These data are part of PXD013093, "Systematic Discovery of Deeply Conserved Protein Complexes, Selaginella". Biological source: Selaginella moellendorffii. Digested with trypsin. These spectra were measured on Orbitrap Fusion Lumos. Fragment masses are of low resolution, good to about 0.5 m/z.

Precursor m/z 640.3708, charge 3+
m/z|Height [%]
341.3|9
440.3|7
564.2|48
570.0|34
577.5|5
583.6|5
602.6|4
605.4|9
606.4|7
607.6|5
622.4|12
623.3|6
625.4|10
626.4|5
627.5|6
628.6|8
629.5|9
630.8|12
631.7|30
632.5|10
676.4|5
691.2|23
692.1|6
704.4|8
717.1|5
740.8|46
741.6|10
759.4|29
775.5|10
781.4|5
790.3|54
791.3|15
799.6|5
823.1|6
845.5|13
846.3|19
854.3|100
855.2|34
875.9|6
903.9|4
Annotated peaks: y15++ (854.3), y14++ (790.3), y13++ (740.8), y15+++ (570.0), y12++ (691.2), b6-H2O (622.4), b3 (341.3), b4 (440.3), b15++ (823.1), b6-H2O 13C (623.3), y10++ (583.6), y16++ (903.9)
Rank 1: LVQVVTNEHPSLLVDKK (near certain)
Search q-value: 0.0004 | Protein's organism: Selaginella moellendorffii